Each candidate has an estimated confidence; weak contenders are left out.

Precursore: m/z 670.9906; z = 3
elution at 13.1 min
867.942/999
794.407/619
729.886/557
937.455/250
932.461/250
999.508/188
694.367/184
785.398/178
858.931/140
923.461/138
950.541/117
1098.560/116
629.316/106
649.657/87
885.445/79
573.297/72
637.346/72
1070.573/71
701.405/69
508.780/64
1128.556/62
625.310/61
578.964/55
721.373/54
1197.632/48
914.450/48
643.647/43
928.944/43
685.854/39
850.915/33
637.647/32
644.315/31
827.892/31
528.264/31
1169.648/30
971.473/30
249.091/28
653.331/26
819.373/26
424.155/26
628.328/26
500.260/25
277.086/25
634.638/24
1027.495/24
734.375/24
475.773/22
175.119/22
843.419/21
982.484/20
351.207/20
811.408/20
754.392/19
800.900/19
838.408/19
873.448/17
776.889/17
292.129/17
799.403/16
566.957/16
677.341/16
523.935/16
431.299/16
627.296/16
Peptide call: M(ox)EFEANKELSDREQIR (0.99)
Chemical formula: C83H135N25O31S
Calculated mass: 2009.9477 Da
Precursor mass error: +1.2 ppm
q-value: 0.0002
Measured neutral mass: 2009.950 Da
Order taken from the database: L9-D11, R12-I15
Marked peaks: 175.119 y1 +R, 701.405 y5, 351.207 y5++, 508.780 y8++ +LSD, 573.297 y9++ +E, 637.346 y10++ +K, 694.367 y11++ +N, 729.886 y12++ +A, 794.407 y13++ +E, 867.942 y14++ +F, 578.964 y14+++, 932.461 y15++ +E, 277.086 b2 +M(ox)E, 424.155 b3 +F, 799.403 y6-NH3, 885.445 y7-H2O, 500.260 y8-NH3++, 1128.556 y9-NH3, 685.854 y11-NH3++, 721.373 y12-NH3++, 785.398 y13-H2O++, 858.931 y14-H2O++, 923.461 y15-H2O++, 249.091 a2, 649.657 parent-CH4SO+++

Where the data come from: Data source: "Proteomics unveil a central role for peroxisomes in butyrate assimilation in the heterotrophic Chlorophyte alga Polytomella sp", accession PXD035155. The sample comes from Polytomella sp. SAG 198.80. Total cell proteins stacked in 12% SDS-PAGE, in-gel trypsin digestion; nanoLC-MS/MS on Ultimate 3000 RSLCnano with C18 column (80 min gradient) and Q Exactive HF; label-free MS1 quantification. Protease used: trypsin. Instrument = Q Exactive HF.